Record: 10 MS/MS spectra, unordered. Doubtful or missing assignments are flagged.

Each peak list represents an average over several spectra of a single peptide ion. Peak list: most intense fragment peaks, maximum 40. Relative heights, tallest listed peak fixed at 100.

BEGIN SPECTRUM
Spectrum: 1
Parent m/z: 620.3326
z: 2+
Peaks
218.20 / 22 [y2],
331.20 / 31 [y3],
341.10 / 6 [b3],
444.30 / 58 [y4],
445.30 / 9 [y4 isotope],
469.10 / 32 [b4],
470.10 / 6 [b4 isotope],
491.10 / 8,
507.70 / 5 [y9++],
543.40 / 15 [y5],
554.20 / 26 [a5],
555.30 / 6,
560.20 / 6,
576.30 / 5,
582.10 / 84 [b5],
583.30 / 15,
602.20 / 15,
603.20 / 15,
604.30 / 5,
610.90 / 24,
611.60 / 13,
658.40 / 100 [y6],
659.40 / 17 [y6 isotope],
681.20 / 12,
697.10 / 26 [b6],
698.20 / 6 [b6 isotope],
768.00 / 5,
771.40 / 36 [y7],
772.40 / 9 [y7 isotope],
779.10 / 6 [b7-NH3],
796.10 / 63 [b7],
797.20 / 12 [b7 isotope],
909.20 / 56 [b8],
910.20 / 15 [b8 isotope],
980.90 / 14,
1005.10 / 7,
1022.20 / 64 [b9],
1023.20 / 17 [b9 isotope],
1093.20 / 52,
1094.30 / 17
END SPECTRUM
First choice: Q(-17.03)NDQIDVLLAK 99%
Modified residues: cyclisation to pyroglutamate on Q1
Elemental formula: C54H90N14O19
Calculated monoisotopic mass: 1238.6507 Da
Share of listed intensity explained: 77%
Bond coverage: 8 of 10
Order not fixed by the main ion series: Q1-N2, A10-K11

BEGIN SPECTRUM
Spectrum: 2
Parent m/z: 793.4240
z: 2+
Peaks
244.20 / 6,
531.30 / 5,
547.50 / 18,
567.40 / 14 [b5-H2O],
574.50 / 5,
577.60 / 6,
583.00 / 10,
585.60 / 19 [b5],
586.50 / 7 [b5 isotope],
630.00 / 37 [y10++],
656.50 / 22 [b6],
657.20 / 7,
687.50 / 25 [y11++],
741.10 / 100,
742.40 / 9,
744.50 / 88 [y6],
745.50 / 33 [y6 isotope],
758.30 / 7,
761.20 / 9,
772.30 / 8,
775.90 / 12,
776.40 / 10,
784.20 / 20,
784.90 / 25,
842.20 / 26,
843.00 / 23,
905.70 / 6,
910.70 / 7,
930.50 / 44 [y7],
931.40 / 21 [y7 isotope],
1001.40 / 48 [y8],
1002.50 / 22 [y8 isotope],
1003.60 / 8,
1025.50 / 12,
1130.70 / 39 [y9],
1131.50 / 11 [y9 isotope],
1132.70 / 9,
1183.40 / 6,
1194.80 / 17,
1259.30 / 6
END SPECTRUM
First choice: VLDKEAWPLMVER 99%
Modified residues: none
Elemental formula: C72H116N18O20S
Calculated monoisotopic mass: 1584.8334 Da
Share of listed intensity explained: 53%
Bond coverage: 6 of 12
Order not fixed by the main ion series: V1-L2, P8-R13

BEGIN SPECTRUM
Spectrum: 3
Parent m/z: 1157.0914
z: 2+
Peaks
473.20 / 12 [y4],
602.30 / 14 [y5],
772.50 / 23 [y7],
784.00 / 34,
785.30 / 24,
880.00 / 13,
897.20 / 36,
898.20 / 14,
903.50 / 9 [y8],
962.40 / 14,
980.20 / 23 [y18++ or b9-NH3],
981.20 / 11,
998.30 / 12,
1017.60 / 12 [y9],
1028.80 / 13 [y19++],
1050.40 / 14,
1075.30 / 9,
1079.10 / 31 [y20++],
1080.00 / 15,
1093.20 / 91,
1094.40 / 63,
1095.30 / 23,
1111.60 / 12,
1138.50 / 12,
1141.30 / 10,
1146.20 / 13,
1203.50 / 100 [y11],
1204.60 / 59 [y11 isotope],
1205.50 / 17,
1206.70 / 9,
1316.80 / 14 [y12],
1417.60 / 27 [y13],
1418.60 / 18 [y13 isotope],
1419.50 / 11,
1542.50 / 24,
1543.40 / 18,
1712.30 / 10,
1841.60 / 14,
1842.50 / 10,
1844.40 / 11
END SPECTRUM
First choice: (+42.01)-NTPVSELITLGENMGLENLAR 99%
Modified residues: acetylation on the N-terminus
Elemental formula: C98H165N27O35S
Calculated monoisotopic mass: 2312.1682 Da
Share of listed intensity explained: 40%
Bond coverage: 10 of 20
Order not fixed by the main ion series: P3-I8, G11-E12, G15-L16, N18-R21

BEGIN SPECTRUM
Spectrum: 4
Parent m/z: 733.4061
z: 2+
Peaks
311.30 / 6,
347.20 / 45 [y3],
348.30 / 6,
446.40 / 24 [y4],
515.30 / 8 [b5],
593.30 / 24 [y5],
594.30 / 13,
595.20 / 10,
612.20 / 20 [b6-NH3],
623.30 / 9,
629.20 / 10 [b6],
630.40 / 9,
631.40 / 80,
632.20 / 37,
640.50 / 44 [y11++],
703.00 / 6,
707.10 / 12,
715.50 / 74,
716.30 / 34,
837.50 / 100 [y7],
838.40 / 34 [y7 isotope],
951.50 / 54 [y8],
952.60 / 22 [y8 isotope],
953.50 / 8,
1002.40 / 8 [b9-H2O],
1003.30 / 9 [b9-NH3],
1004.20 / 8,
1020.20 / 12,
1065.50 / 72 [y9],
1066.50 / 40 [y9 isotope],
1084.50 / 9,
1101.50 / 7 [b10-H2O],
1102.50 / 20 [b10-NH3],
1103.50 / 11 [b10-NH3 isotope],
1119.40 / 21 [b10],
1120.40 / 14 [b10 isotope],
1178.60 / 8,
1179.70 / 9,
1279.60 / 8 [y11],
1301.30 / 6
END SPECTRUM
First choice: VSTLNNPFFVSLK 99%
Modified residues: none
Elemental formula: C69H108N16O19
Calculated monoisotopic mass: 1464.7977 Da
Share of listed intensity explained: 62%
Bond coverage: 7 of 12
Order not fixed by the main ion series: V1-S2, T3-L4, P7-F8, S11-K13

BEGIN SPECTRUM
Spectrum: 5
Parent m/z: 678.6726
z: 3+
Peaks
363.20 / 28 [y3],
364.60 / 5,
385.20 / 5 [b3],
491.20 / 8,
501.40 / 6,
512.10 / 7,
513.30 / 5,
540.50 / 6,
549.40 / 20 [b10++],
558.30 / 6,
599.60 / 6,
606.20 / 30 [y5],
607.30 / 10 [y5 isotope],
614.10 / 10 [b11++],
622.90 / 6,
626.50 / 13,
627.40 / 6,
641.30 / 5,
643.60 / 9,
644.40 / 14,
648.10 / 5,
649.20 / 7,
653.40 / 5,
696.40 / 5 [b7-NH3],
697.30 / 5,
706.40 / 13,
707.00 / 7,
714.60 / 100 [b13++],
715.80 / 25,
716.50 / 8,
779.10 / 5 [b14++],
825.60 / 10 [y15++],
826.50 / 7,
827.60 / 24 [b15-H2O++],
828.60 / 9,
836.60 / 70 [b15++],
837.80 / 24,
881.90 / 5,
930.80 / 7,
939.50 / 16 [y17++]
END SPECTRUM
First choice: RVEGISALRDESDKDGMR 99%
Modified residues: none
Elemental formula: C81H140N28O31S
Calculated monoisotopic mass: 2032.9960 Da
Share of listed intensity explained: 59%
Bond coverage: 7 of 17
Order not fixed by the main ion series: V2-E3, G4-D10, S12-D13, G16-R18

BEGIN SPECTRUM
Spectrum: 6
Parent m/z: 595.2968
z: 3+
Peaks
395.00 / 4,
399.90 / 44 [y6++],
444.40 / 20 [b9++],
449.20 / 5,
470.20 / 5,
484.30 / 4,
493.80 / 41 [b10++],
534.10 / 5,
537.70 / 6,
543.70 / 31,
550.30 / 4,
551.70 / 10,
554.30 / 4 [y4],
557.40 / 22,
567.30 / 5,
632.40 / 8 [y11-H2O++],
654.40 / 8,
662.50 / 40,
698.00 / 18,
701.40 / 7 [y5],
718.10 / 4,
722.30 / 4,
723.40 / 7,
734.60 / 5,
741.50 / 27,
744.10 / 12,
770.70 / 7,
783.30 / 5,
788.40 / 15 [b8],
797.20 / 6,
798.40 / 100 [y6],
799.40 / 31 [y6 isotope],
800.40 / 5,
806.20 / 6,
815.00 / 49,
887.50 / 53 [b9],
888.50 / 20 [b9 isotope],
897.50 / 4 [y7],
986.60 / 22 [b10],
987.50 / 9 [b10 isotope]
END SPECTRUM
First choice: VGAQFVADVVPFEM(+15.99)MK 50%; or VGAQFVADVVPFEMM(+15.99)K 40%
The fragments leave the site open.

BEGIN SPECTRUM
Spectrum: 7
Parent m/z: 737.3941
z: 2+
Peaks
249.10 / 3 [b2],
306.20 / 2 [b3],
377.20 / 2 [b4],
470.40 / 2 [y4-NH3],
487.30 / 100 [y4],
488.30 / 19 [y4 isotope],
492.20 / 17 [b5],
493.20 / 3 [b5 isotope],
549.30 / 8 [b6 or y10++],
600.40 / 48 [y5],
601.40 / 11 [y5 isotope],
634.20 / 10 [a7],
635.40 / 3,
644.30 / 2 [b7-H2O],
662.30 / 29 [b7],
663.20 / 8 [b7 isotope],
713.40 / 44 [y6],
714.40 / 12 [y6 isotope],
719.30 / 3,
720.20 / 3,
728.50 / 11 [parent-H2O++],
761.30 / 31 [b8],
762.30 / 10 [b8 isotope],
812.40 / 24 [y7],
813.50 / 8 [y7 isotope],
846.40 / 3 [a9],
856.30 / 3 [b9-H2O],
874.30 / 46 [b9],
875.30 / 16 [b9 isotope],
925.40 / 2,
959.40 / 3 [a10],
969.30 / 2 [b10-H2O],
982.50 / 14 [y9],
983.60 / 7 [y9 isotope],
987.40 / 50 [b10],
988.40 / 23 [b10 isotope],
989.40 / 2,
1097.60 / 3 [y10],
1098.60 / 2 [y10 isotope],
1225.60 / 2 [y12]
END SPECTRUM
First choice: Q(-17.03)HGADGLVLLPNTR 99%
Modified residues: cyclisation to pyroglutamate on Q1
Elemental formula: C64H104N20O20
Calculated monoisotopic mass: 1472.7736 Da
Share of listed intensity explained: 98%
Bond coverage: 8 of 13
Order not fixed by the main ion series: Q1-H2, G6-L7, P11-R14

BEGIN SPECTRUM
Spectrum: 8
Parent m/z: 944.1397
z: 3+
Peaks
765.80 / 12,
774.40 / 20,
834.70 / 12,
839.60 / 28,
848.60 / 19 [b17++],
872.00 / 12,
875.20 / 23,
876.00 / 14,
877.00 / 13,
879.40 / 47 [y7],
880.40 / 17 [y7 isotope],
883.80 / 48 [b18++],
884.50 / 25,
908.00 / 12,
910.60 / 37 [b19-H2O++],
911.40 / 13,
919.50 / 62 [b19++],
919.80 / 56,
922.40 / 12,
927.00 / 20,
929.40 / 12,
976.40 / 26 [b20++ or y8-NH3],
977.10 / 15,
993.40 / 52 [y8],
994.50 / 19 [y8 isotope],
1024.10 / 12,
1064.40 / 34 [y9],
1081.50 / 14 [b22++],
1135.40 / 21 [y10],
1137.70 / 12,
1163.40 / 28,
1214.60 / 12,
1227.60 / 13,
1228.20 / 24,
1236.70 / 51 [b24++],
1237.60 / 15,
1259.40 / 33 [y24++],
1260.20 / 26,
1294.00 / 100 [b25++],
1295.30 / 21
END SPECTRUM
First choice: SILPVDQGVEHSAGASFAANPLYFDPK 90%
Modified residues: none
Elemental formula: C129H192N32O40
Calculated monoisotopic mass: 2829.3974 Da
Share of listed intensity explained: 56%
Bond coverage: 8 of 26
Order not fixed by the main ion series: S1-L3, P4-F17, P21-L22, Y23-F24, P26-K27

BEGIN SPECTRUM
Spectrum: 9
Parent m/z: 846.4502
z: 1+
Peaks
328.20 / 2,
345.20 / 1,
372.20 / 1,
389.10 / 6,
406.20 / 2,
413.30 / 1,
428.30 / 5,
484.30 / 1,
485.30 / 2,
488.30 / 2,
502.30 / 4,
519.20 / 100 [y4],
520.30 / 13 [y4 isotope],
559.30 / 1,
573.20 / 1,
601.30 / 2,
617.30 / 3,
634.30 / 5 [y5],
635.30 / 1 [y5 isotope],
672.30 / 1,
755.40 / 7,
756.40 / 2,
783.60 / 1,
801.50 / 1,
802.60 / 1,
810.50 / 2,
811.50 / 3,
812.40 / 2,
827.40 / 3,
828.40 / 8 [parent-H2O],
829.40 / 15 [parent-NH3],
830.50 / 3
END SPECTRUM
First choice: VLDIC(+57.02)AR 99%
Modified residues: carbamidomethylation on C5
Elemental formula: C35H63N11O11S
Calculated monoisotopic mass: 845.4429 Da
Share of listed intensity explained: 70%
Bond coverage: 2 of 6
Order not fixed by the main ion series: V1-L2, I4-R7

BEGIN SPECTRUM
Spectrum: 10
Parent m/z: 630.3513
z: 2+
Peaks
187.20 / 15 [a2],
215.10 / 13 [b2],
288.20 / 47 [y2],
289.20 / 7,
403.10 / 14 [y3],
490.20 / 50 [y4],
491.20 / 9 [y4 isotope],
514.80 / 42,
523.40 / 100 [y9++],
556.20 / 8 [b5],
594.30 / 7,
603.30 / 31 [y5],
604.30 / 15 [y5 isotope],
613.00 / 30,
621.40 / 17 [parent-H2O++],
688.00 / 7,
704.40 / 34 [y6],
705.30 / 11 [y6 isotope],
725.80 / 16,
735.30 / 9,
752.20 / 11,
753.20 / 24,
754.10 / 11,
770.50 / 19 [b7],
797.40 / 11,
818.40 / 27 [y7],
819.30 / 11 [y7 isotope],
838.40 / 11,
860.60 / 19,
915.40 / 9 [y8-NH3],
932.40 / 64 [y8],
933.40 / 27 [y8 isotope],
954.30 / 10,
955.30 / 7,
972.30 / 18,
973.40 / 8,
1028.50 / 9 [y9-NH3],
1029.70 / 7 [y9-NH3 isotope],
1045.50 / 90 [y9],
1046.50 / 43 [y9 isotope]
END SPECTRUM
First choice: TIINNTLSDIR 99%
Modified residues: none
Elemental formula: C53H94N16O19
Calculated monoisotopic mass: 1258.6881 Da
Share of listed intensity explained: 73%
Bond coverage: 8 of 10
Order not fixed by the main ion series: T1-I2, I10-R11

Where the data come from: The sample was obtained from Escherichia coli. Frag. method: CID. Fragment tolerance: 0.5 m/z.